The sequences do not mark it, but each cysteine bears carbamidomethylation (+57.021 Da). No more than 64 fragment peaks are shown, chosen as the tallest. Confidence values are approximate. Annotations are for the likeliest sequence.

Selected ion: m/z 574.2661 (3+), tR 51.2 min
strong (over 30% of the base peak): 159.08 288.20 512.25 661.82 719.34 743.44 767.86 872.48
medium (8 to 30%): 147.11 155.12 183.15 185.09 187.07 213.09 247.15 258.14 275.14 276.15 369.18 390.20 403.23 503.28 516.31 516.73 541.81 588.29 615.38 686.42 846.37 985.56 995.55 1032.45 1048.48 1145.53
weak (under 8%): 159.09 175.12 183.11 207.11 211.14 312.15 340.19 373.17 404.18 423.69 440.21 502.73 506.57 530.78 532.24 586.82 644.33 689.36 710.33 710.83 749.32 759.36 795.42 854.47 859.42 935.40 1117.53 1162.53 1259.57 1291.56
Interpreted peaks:
y1 +K 147.11
y2 +E 276.15
y3 +N 390.20
y4 +L 503.28
y5 +W 689.36
y8²⁺ +RSQ 530.78
y9²⁺ +D 588.29
y10²⁺ +F 661.82
y11²⁺ +D 719.34
y12²⁺ +P 767.86
y12³⁺ 512.25
b2 +DA 187.07
y2-H2O 258.14
y3-NH3 373.17
y11-H2O²⁺ 710.33
y11-NH3²⁺ 710.83
y12-NH3²⁺ 759.36
a2 159.08
imm. W 159.09
Assignment: DAPDFDRSQWLNEK 0.99
Modifications: none | Chemical formula: C75H109N21O26 | Calculated mass: 1719.7853 Da | Cleavages seen: 10 of 13 | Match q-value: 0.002 | Observed mass: 1719.776 Da

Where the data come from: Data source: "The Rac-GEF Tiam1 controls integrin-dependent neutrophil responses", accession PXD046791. The sample is from Mus musculus. Recorded for this sample: material: neutrophils; treatment: fMLP; bait GST-Rac1-G15A; extract: GST-Rac1-G15A pull-down, high-pH reversed-phase fractions. Proteins were subjected to digestion with trypsin. Note that the data were acquired on Orbitrap Fusion Lumos with HCD fragmentation.